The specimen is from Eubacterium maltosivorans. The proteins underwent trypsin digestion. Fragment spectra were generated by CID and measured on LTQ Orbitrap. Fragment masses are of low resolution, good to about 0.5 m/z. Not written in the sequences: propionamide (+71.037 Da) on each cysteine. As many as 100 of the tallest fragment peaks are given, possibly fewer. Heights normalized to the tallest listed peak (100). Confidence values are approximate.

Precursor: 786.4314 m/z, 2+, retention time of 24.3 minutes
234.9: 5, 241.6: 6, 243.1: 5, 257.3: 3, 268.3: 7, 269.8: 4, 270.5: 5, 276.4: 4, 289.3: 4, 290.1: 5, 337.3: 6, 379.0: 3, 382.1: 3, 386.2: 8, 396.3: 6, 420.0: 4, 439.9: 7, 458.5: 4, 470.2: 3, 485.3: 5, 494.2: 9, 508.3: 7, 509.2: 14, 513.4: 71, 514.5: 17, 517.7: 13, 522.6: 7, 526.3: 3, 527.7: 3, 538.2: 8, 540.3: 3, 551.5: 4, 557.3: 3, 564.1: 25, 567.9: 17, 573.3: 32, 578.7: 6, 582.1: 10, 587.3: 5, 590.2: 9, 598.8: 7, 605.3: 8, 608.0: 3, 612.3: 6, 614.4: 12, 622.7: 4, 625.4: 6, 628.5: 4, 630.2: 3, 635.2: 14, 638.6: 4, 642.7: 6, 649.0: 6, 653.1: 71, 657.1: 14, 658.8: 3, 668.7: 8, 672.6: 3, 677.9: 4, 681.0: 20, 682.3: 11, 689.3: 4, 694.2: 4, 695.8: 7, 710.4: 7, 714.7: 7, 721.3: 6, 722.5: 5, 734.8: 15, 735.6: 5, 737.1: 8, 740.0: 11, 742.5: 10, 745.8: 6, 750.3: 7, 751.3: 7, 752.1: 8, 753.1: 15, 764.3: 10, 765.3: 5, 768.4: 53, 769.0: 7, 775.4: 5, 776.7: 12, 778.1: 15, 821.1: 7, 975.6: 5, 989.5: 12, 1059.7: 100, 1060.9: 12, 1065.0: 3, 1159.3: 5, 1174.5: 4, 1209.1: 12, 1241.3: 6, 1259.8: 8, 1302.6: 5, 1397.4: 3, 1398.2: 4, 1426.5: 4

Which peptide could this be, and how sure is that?
LRKDPVEPEVAYR
Estimated probability: 95%
Could also be: none

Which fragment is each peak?
270.5: b2
508.3: y4
513.4: b4
514.5: b4 isotope
1059.7: y9
1060.9: y9 isotope

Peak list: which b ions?
b2 and b4.